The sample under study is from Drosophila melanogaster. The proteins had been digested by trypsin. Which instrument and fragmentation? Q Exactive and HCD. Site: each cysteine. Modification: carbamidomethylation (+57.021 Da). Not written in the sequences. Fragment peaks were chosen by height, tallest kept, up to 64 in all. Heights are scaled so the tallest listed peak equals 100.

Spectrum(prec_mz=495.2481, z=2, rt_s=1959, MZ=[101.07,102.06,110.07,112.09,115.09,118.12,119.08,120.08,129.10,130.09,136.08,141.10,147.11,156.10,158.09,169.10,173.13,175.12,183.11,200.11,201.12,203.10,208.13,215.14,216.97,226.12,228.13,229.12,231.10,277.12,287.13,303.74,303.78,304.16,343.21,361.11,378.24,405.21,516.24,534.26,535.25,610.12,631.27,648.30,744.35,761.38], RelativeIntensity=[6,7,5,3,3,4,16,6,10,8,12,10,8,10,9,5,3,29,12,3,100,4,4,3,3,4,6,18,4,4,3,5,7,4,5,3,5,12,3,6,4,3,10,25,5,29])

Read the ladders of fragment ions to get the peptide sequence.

Taking the precursor at m/z 495.2481 with its charge of 2+, we get a neutral mass of 988.482 Da.

The y-ion series, read from the C-terminus, with a start of 19.018 (water plus a proton):
y1 175.12: +156.10 = R
y2 304.16: +129.04 = E
y3 405.21: +101.05 = T
y4 534.26: +129.05 = E
y5 648.30: +114.04 = N
y6 761.38: +113.08 = L/I
Gap from the last y ion to MH+: 228.11 = a mass that would fit D + L/I, or E + V, or M + P

So far the sequence reads (228.11 Da)LNETER, with masses in place of the unread parts. Mass does not tell L from I, so L stands for either.

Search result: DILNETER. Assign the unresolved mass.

228.11 = DI (calculated 228.111)
Whole peptide: calculated 988.483 Da, measured 988.482.

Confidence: high
Fragment matches:
y1 175.12
y2 304.16
y3 405.21
y4 534.26
y5 648.30
y6 761.38
b2 229.12
y1-NH3 158.09
y2-NH3 287.13
y4-H2O 516.24
y5-NH3 631.27
y6-NH3 744.35
a2 201.12
internal ET-CO 203.10
internal LN 228.13
internal ET 231.10
imm E 102.06
imm R-NH3 112.09